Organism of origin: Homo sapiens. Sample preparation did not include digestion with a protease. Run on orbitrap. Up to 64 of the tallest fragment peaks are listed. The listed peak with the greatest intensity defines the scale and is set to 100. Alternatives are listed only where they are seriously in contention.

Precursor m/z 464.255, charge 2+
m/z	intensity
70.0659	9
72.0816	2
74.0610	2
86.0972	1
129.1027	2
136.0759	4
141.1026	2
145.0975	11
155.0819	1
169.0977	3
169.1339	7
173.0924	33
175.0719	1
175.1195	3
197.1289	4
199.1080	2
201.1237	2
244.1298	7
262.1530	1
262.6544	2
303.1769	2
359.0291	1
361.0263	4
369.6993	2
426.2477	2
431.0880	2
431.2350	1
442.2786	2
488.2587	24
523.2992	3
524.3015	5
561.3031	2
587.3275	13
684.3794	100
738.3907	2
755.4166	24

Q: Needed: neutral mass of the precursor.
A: 926.495 Da, which is the difference m/z − 1.00728 multiplied by 2.

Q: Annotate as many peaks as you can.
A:
mz,ion
175.1195,y(1)
303.1769,y(3)
431.2350,y(4)
488.2587,y(5)
587.3275,y(6)
684.3794,y(7)
755.4166,y(8)
173.0924,b(2)
244.1298,b(3)
738.3907,y(8)-NH3
369.6993,y(8)-NH3 2+
155.0819,b(2)-H2O
74.0610,a(1)
145.0975,a(2)
141.1026,int AP-CO
169.0977,int AP
169.1339,int PV-CO
197.1289,int PV
70.0659,Imm-P
72.0816,Imm-V

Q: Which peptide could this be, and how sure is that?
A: TAAPVGQGAR
Est. probability: 99%

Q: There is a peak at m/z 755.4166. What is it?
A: That peak, m/z 755.4166, is y(8): the last 8 residues (APVGQGAR), charge 1+.